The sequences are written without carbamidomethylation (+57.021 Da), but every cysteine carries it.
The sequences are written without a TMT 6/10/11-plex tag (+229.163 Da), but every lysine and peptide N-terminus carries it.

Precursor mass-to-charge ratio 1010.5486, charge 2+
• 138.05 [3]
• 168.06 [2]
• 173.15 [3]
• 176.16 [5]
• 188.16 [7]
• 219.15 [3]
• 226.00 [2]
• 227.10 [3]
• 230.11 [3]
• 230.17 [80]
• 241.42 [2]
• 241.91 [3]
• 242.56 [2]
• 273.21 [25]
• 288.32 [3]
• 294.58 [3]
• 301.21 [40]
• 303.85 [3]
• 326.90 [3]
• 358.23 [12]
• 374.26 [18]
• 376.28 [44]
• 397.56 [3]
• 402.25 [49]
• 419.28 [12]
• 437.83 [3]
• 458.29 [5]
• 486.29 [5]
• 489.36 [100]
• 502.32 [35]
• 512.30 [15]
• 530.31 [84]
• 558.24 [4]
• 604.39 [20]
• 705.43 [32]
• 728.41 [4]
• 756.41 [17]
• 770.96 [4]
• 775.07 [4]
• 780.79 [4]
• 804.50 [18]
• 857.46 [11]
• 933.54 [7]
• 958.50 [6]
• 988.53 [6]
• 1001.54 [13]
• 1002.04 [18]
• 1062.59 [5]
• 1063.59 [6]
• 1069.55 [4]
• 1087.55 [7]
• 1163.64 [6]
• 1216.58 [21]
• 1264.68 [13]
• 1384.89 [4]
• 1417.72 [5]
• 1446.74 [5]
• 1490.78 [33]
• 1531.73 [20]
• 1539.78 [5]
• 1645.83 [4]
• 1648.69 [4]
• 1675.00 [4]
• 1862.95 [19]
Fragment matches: y1 (376.28); y2 (489.36); y3 (604.39); y4 (705.43); y5 (804.50); y6 (933.54); y7 (1062.59); y8 (1163.64); y9 (1264.68); y11 (1490.78); b1 (301.21); b2 (402.25); b3 (530.31); b5 (756.41); b6 (857.46); b7 (958.50); b8 (1087.55); b12 (1531.73); b3-H2O (512.30); a1 (273.21); a2 (374.26); a3 (502.32); a5 (728.41); precursor-H2O++ (1001.54); precursor-NH3++ (1002.04); int PE (227.10); int TQ (230.11); int PETTE (558.24); cleaved tag (230.17); y7 M+1 (1063.59)
Proposed sequence: ATQPETTEEVTDLK
Confidence in the match: near certain
PTMs: only the fixed ones
Molecular formula: C81[13C]8H148N18[15N]2O32
Intensity explained: 80%
Bond coverage: 12 of 13
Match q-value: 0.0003
Organism: Homo sapiens
Neutral mass: 2019.083 Da
Residues the ladder does not order: P4-E5

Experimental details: Sample species: Homo sapiens. Recorded for this sample: material: lung tissue; clinical group: never-smoker lung adenocarcinoma without EGFR or ALK alteration; extract: tryptic peptides, high-pH reversed-phase fraction, global proteome; fraction: 12. The protease used was trypsin. Acquisition: HCD on Q Exactive.